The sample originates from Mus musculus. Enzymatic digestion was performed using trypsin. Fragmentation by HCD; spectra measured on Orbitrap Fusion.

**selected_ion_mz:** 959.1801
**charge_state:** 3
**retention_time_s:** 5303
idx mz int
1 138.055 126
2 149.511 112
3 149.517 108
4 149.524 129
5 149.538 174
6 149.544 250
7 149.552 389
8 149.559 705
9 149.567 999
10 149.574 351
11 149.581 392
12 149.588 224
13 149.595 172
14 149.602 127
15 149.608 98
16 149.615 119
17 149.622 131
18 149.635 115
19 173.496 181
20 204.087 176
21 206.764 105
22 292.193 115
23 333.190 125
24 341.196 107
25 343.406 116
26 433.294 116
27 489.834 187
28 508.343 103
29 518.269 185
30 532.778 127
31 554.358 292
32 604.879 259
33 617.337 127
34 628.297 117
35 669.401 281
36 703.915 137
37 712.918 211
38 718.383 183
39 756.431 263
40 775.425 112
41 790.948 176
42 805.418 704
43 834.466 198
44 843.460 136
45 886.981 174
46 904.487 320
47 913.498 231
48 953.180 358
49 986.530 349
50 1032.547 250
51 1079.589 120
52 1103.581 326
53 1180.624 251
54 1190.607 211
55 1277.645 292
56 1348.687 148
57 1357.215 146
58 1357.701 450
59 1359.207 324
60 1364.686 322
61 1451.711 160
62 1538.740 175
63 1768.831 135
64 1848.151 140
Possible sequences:
1. [TMTpro]-K[TMTpro]GALETESSSSSAQVSTVGQASR (prob. 99%)
Mods: a TMTpro tag on the N-terminus and a TMTpro tag on K1; Error: +0.2 ppm; Share of listed intensity explained: 48%; Cleavages seen: 17 of 22; Protein: Trinucleotide repeat-containing gene 6B protein (Tnrc6b, Q8BKI2); Position in protein: 359-381; Taxon: Mus musculus; Observed mass: 2874.518 Da; Stretches of unproven order: K1-A3, G19-Q20, A21-R23
Fragment assignments: {"y8": 805.42, "precursor-18(3+)": 953.18, "b14(2+)": 986.53, "y11": 1103.58, "y14": 1364.69, "y9": 904.49, "b5(2+)": 554.36, "y13": 1277.65, "b7(2+)": 669.40, "b9(2+)": 756.43, "b6(2+)": 604.88, "y10": 1032.55, "b13-18(2+)": 913.50, "y12": 1190.61, "b8(2+)": 712.92, "b11-18(2+)": 834.47, "b4(2+)": 489.83, "y5": 518.27, "y7": 718.38, "b10-18(2+)": 790.95, "y16": 1538.74, "b12(2+)": 886.98, "y15": 1451.71, "b8-18(2+)": 703.92, "b11(2+)": 843.46, "y18": 1768.83, "y6": 617.34, "y3": 333.19, "b16(2+)": 1079.59, "b3(2+)": 433.29}